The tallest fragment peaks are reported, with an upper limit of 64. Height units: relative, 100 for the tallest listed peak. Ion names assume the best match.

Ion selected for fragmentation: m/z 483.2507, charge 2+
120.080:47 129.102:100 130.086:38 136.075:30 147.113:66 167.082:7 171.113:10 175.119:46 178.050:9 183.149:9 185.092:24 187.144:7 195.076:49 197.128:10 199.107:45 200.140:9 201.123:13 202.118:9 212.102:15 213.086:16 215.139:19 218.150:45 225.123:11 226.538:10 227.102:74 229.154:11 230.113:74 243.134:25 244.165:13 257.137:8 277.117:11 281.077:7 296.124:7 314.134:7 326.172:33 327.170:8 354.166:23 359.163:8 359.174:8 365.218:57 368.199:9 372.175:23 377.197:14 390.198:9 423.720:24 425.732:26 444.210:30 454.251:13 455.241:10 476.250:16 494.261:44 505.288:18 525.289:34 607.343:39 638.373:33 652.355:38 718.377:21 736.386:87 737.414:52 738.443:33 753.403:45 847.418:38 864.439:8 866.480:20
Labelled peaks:
ion	m/z
y1+ +K	147.113
y2+ +A	218.150
y3+ +F	365.218
y4+ +E	494.261
y5+ +I	607.343
y6+ +E	736.386
y7+ +Q	864.439
b2+ +TQ	230.113
y1-H2O+	129.102
y1-NH3+	130.086
y2-H2O+	200.140
y2-NH3+	201.123
y4-H2O+	476.250
y6-H2O+	718.377
y7-NH3+	847.418
y7-H2O++	423.720
b2-H2O+	212.102
b2-NH3+	213.086
a2+	202.118
internal EIE-H2O	354.166
internal EIE	372.175
F immonium	120.080
Sequences that fit:
1. TQEIEFAK | 99%
Monoisotopic mass: 964.4866 Da; Precursor error: +0.3 ppm; Matched intensity: 48%; Cleavages seen: 7 of 7; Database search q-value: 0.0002; From protein: Methylase of chemotaxis methyl-accepting protein (Ferpe_1326, H9UD10); Organism: Fervidobacterium pennivorans; Measured neutral mass: 964.487 Da; Residues the ladder does not order: none

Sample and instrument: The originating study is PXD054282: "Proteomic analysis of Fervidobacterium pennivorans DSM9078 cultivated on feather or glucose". Species: Fervidobacterium pennivorans DSM 9078. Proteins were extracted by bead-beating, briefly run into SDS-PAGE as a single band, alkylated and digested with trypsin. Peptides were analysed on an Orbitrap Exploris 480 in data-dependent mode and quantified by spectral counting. Experimental condition: strain: DSM 9078; genome: CP003260. Proteins were cut into peptides with trypsin. Instrument used: Orbitrap Exploris 480.